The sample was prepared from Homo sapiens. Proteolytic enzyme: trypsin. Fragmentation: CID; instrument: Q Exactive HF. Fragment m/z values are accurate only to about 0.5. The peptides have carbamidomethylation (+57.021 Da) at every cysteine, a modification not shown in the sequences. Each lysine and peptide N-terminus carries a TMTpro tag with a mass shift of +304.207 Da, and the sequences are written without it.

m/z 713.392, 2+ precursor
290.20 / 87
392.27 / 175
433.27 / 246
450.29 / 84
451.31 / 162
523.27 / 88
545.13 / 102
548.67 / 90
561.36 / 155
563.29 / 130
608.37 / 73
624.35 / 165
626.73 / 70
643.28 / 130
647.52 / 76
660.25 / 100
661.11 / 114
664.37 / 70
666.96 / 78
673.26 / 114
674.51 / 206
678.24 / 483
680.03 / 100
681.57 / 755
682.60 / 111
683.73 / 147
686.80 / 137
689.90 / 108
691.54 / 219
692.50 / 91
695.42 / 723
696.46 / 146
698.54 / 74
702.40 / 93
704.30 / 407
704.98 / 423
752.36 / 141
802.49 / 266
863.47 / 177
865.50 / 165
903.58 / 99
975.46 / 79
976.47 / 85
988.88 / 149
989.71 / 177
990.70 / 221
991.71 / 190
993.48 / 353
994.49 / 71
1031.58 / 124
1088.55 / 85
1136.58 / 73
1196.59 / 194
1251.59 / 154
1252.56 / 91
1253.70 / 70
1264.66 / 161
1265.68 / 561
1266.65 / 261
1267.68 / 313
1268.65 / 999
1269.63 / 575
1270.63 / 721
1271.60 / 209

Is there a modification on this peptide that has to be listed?
No modification to report.

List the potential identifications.
QQLQTQGYR
Confidence in the match: almost certain
Other contenders: none

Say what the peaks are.
433.27 [b1]; 523.27 [y4]; 561.36 [b2]; 624.35 [y5]; 674.51 [b3]; 704.30 [parent-H2O^2]; 752.36 [y6]; 802.49 [b4]; 865.50 [y7]; 903.58 [b5]; 975.46 [y8-H2O]; 976.47 [y8-NH3]; 993.48 [y8]; 994.49 [y8 13C]; 1031.58 [b6]; 1088.55 [b7]; 1251.59 [b8]; 1252.56 [b8 13C]

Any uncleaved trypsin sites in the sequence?
Missed cleavages: none.

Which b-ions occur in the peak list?
b1, b2, b3, b4, b5, b6, b7 and b8.

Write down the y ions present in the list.
y4, y5, y6, y7 and y8.